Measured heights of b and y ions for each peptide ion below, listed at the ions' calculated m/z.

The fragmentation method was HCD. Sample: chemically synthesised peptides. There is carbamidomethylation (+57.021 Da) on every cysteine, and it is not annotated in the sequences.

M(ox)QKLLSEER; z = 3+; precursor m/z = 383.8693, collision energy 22
mz 175.119 abund 94 y1+; mz 202.602 abund 5 b3++; mz 217.106 abund 10 y3++; mz 259.144 abund 32 b4++; mz 260.622 abund 192 y4++; mz 276.101 abund 55 b2+; mz 304.162 abund 240 y2+; mz 315.686 abund 62 b5++
mz 317.164 abund 40 y5++; mz 359.202 abund 43 b6++; mz 373.706 abund 11 y6++; mz 404.196 abund 100 b3+; mz 423.723 abund 12 b7++; mz 433.204 abund 278 y3+; mz 437.753 abund 144 y7++; mz 501.783 abund 36 y8++
mz 517.280 abund 373 b4+; mz 520.236 abund 1000 y4+; mz 630.364 abund 46 b5+; mz 633.320 abund 118 y5+; mz 717.396 abund 17 b6+; mz 746.404 abund 28 y6+; mz 846.439 abund 10 b7+

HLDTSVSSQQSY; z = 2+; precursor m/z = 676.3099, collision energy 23
mz 182.081 abund 325 y1+; mz 251.150 abund 83 b2+; mz 269.113 abund 883 y2+; mz 327.166 abund 17 b6++; mz 366.177 abund 49 b3+; mz 370.682 abund 130 b7++; mz 397.172 abund 353 y3+; mz 467.225 abund 80 b4+
mz 478.228 abund 154 b9++; mz 525.230 abund 105 y4+; mz 542.257 abund 441 b10++; mz 554.257 abund 156 b5+; mz 585.773 abund 1000 b11++; mz 612.262 abund 116 y5+; mz 653.325 abund 931 b6+; mz 699.294 abund 291 y6+
mz 740.357 abund 523 b7+; mz 798.363 abund 51 y7+; mz 827.389 abund 262 b8+; mz 885.395 abund 17 y8+; mz 955.448 abund 712 b9+; mz 986.443 abund 17 y9+; mz 1083.506 abund 960 b10+; mz 1170.539 abund 129 b11+

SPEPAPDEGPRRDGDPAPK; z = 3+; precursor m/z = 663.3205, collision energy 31
mz 147.113 abund 38 y1+; mz 185.092 abund 222 b2+; mz 244.166 abund 207 y2+; mz 314.135 abund 170 b3+; mz 412.255 abund 362 y4+; mz 647.829 abund 134 y12++; mz 694.304 abund 34 b7+; mz 731.339 abund 87 b14++
mz 753.868 abund 124 y14++; mz 788.853 abund 269 b15++; mz 837.913 abund 1000 y16++; mz 872.898 abund 50 b17++; mz 902.435 abund 203 y17++

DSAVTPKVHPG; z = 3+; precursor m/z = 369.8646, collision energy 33
mz 173.092 abund 1000 y2+; mz 203.066 abund 119 b2+; mz 269.161 abund 16 y5++; mz 274.103 abund 16 b3+; mz 310.151 abund 144 y3+; mz 317.687 abund 441 y6++; mz 368.211 abund 286 y7++; mz 409.219 abund 77 y4+
mz 417.745 abund 113 y8++; mz 453.264 abund 87 y9++; mz 496.780 abund 31 y10++; mz 537.314 abund 73 y5+; mz 634.367 abund 433 y6+; mz 735.415 abund 141 y7+; mz 834.483 abund 14 y8+

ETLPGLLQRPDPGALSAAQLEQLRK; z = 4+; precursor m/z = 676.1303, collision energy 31
mz 147.113 abund 20 y1+; mz 231.098 abund 123 b2+; mz 272.682 abund 7 y4++; mz 303.214 abund 21 y2+; mz 344.182 abund 18 b3+; mz 393.745 abund 15 y6++; mz 416.298 abund 17 y3+; mz 457.775 abund 21 y7++
mz 493.293 abund 36 y8++; mz 494.619 abund 13 y14+++; mz 498.256 abund 9 b5+; mz 528.812 abund 28 y9++; mz 544.357 abund 46 y4+; mz 572.328 abund 52 y10++; mz 611.340 abund 6 b6+; mz 617.346 abund 23 y17+++
mz 628.870 abund 27 y11++; mz 660.032 abund 74 y18+++; mz 664.388 abund 15 y12++; mz 673.399 abund 114 y5+; mz 687.872 abund 31 b13++; mz 697.727 abund 165 y19+++; mz 723.391 abund 41 b14++; mz 735.422 abund 63 y20+++
mz 741.425 abund 208 y14++; mz 754.429 abund 207 y21+++; mz 786.483 abund 92 y6+; mz 786.780 abund 1000 y22+++; mz 824.475 abund 80 y23+++; mz 847.465 abund 25 y16++; mz 914.542 abund 67 y7+; mz 985.579 abund 56 y8+
mz 989.545 abund 13 y18++; mz 1046.087 abund 11 y19++; mz 1056.616 abund 31 y9+; mz 1131.140 abund 14 y21++; mz 1143.648 abund 49 y10+; mz 1179.666 abund 9 y22++; mz 1481.844 abund 12 y14+

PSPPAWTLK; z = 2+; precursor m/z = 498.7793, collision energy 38
mz 147.113 abund 277 y1+; mz 185.092 abund 422 b2+; mz 260.197 abund 115 y2+; mz 282.145 abund 34 b3+; mz 358.211 abund 343 y6++; mz 361.245 abund 196 y3+; mz 406.737 abund 782 y7++; mz 450.235 abund 22 b5+
mz 547.324 abund 185 y4+; mz 618.361 abund 125 y5+; mz 715.414 abund 1000 y6+; mz 812.466 abund 738 y7+; mz 899.499 abund 169 y8+

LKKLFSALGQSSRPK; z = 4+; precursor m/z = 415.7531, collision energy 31
mz 147.113 abund 158 y1+; mz 242.186 abund 104 b2+; mz 244.166 abund 169 y2+; mz 287.669 abund 115 y5++; mz 291.503 abund 35 y8+++; mz 315.721 abund 23 b5++; mz 351.698 abund 89 y6++; mz 359.237 abund 44 b6++
mz 370.281 abund 49 b3+; mz 380.209 abund 411 y7++; mz 394.755 abund 214 b7++; mz 400.267 abund 100 y3+; mz 436.751 abund 377 y8++; mz 451.297 abund 87 b8++; mz 472.270 abund 148 y9++; mz 473.609 abund 54 y13+++
mz 479.808 abund 48 b9++; mz 483.365 abund 58 b4+; mz 487.299 abund 349 y4+; mz 515.786 abund 260 y10++; mz 516.307 abund 420 y14+++; mz 574.331 abund 1000 y5+; mz 589.320 abund 77 y11++; mz 630.434 abund 31 b5+
mz 645.862 abund 80 y12++; mz 702.389 abund 150 y6+; mz 709.909 abund 37 y13++; mz 759.411 abund 523 y7+; mz 788.503 abund 178 b7+; mz 872.495 abund 50 y8+; mz 1030.564 abund 20 y10+